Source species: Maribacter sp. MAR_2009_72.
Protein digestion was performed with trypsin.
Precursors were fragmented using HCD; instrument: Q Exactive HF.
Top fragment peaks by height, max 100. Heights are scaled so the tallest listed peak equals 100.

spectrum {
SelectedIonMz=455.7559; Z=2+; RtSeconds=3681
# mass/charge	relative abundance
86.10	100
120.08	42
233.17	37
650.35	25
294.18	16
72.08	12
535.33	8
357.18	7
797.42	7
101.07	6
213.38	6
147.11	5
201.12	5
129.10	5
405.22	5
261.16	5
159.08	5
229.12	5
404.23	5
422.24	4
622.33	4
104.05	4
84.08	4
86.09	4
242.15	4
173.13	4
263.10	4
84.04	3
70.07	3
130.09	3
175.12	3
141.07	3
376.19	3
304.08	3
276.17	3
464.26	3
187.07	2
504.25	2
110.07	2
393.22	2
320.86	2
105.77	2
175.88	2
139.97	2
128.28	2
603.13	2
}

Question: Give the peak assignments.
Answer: y1 at 147.11, y2 at 294.18, y3 at 422.24, y4 at 535.33, y5 at 650.35, y6 at 797.42, b2 at 261.16, b3 at 376.19, y1-H2O at 129.10, y1-NH3 at 130.09, y2-H2O at 276.17, y3-H2O at 404.23, y3-NH3 at 405.22, a2 at 233.17, int DL-CO at 201.12, int DL at 229.12, int LQ at 242.15, int FD at 263.10, int DLQ at 357.18, imm Q-NH3 at 84.04, imm K-NH3 at 84.08, imm L/I at 86.10, imm Q at 101.07, imm F at 120.08

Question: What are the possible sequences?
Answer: LFDLQFK (almost certain)